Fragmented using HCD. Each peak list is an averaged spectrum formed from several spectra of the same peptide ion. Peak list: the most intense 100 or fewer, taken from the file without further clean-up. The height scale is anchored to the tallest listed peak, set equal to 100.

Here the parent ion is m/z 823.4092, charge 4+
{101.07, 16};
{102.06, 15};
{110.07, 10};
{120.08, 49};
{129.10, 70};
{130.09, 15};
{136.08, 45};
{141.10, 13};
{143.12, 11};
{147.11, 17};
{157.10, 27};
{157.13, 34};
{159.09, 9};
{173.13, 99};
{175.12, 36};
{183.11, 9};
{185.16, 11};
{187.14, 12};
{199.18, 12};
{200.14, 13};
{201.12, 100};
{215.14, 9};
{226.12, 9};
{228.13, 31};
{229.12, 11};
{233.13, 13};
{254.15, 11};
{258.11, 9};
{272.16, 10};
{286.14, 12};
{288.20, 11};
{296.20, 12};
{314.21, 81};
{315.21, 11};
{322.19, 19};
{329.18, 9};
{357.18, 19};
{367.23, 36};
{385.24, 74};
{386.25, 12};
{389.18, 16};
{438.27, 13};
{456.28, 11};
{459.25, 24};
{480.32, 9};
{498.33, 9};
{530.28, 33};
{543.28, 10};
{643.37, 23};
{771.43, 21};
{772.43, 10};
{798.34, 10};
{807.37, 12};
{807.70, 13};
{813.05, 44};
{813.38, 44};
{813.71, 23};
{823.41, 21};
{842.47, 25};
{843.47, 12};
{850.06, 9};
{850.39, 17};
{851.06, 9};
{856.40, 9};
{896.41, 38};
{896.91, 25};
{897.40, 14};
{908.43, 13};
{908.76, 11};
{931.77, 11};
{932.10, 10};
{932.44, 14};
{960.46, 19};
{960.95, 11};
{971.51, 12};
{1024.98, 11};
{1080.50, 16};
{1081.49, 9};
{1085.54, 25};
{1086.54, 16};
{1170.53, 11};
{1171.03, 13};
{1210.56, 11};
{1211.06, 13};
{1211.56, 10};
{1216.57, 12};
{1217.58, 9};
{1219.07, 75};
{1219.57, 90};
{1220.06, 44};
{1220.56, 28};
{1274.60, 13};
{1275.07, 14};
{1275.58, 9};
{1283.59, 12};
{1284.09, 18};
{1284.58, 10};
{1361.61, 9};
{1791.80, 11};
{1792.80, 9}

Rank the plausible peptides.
{"SILAIAGVEPYQEKPGEEYMNEAQLAHFR": "very strong"}

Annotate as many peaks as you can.
175.12 = y1, 322.19 = y2, 459.25 = y3, 530.28 = y4, 643.37 = y5, 771.43 = y6, 842.47 = y7, 971.51 = y8, 1085.54 = y9, 543.28 = y9^2+, 1216.57 = y10, 1791.80 = y15, 896.41 = y15^2+, 960.46 = y16^2+, 1024.98 = y17^2+, 1170.53 = y19^2+, 1219.07 = y20^2+, 813.05 = y20^3+, 1283.59 = y21^2+, 1361.61 = y23^2+, 931.77 = y24^3+, 201.12 = b2, 314.21 = b3, 385.24 = b4, 498.33 = b5, 1080.50 = y18-NH3^2+, 1210.56 = y20-NH3^2+, 1274.60 = y21-H2O^2+, 1275.07 = y21-NH3^2+, 183.11 = b2-H2O, 296.20 = b3-H2O, 367.23 = b4-H2O, 480.32 = b5-H2O, 173.13 = a2, 823.41 = precursor^4+, 129.10 = GV-CO internal, 157.10 = GV internal, 228.13 = AGV internal, 229.12 = VE internal, 258.11 = QE internal, 286.14 = GVE internal, 357.18 = AGVE internal, 389.18 = PYQ internal, 101.07 = Imm-Q, 102.06 = Imm-E, 110.07 = Imm-H, 120.08 = Imm-F, 136.08 = Imm-Y, 315.21 = b3 13C, 386.25 = b4 13C, 772.43 = y6 13C, 813.38 = y20^3+ 13C, 813.71 = y20^3+ 13C2, 843.47 = y7 13C, 896.91 = y15^2+ 13C, 897.40 = y15^2+ 13C2, 932.10 = y24^3+ 13C, 932.44 = y24^3+ 13C2, 960.95 = y16^2+ 13C, 1086.54 = y9 13C, 1171.03 = y19^2+ 13C, 1211.06 = y20-NH3^2+ 13C, 1211.56 = y20-NH3^2+ 13C2, 1217.58 = y10 13C, 1219.57 = y20^2+ 13C, 1220.06 = y20^2+ 13C2, 1220.56 = y20^2+ 13C3, 1275.58 = y21-NH3^2+ 13C, 1284.09 = y21^2+ 13C, 1284.58 = y21^2+ 13C2, 1792.80 = y15 13C

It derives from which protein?
RNA polymerase-binding transcription factor DksA (dksA, P0ABS1), residues 13 to 41.